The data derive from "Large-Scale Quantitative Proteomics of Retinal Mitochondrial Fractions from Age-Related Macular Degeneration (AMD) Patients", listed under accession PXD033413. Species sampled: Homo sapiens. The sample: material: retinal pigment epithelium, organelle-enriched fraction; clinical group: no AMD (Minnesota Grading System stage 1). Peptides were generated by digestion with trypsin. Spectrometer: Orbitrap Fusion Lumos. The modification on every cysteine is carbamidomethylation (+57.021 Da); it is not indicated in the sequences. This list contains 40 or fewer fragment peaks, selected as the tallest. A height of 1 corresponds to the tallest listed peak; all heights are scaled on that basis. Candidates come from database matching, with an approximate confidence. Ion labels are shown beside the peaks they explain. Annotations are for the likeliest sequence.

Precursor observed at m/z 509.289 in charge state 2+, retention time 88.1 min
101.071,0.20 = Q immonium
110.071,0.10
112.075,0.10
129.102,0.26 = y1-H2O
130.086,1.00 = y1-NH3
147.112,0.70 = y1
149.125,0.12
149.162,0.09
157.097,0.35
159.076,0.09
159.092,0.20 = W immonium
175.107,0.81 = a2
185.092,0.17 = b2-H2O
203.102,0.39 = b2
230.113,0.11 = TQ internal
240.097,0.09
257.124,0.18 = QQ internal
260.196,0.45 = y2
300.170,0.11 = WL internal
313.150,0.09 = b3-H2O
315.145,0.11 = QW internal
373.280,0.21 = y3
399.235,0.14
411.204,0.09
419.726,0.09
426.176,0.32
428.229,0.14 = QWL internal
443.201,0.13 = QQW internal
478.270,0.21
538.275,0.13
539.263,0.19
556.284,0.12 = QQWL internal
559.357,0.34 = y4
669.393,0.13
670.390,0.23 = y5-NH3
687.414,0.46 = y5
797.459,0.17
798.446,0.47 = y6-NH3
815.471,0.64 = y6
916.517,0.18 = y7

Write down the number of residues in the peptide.
8 residues long.

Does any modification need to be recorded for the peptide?
No, there is none to report.

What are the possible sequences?
TTQQWLIK
Est. probability: 0.99

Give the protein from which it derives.
ATP synthase F(0) complex subunit a (MT-ATP6, P00846), residues 44 to 51.

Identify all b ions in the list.
b2.

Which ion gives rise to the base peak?
m/z 130.086 is y1-NH3: the last residue (K), charge 1+ after loss of ammonia.

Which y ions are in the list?
y1, y2, y3, y4, y5, y6 and y7.